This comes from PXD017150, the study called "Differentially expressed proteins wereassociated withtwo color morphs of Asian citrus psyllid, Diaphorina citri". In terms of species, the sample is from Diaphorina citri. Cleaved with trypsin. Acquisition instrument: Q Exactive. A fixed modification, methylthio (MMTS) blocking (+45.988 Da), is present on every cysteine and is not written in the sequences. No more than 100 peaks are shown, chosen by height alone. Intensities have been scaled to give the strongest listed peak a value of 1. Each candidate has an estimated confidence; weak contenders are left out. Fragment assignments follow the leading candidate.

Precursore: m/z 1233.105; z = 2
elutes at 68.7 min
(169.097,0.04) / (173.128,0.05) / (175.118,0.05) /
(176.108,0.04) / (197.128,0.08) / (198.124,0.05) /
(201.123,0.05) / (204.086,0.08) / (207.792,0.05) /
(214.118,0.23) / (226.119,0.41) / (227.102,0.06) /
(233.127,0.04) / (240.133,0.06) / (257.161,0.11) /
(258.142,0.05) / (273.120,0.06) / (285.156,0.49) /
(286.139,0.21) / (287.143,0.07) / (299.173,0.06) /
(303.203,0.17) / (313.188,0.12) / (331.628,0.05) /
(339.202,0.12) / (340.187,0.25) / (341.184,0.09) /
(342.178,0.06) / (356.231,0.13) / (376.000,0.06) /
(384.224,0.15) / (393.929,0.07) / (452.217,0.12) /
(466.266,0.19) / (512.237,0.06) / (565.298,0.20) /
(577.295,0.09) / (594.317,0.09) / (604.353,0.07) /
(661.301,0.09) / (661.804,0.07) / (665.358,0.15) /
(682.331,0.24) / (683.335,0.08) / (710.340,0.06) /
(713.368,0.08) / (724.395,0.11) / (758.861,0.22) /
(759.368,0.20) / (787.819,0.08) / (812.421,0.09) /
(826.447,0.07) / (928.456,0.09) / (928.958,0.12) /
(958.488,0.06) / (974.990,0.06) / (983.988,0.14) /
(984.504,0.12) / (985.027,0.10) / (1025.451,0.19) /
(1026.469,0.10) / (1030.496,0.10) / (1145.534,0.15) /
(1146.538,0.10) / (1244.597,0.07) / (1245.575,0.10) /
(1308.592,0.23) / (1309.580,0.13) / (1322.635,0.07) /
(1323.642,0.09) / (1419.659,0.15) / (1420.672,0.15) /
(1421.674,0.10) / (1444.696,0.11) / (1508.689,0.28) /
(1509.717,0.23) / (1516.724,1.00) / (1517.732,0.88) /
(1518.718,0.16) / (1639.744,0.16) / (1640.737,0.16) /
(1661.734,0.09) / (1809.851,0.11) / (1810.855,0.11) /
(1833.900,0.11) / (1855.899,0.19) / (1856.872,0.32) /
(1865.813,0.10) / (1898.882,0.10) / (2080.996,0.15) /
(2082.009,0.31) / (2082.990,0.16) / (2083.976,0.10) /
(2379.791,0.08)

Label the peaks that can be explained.
303.203 y(3) +GVK, 466.266 y(4) +Y, 594.317 y(5) +Q, 665.358 y(6) +A, 812.421 y(7) +F, 1030.496 y(9) +AM(ox), 1145.534 y(10) +D, 1308.592 y(11) +Y, 1508.689 y(13) +SL, 1639.744 y(14) +M, 1809.851 y(16) +GL, 2082.009 y(19) +GQS, 214.118 b(3) +AAA, 285.156 b(4) +A, 384.224 b(5) +V, 713.368 b(9), 826.447 b(10) +L, 577.295 y(5)-NH3, 1244.597 y(11)-CH4SO, 257.161 a(4), 356.231 a(5), 240.133 internal SGL-H2O, 258.142 internal SGL, 273.120 internal GQS, 299.173 internal AAVG, 313.188 internal AAAV, 1146.538 y(10) 13C, 1640.737 y(14) 13C, 1810.855 y(16) 13C

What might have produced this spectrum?
AAAAVGQSGLMSLYDAM(ox)FAQYGVK (very likely)

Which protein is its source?
Delta-1-pyrroline-5-carboxylate synthase-like (LOC103523354, A0A1S3DRZ0), residues 43 to 66.

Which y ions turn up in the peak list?
y3, y4, y5, y6, y7, y9, y10, y11, y13, y14, y16 and y19.

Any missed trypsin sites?
There are none.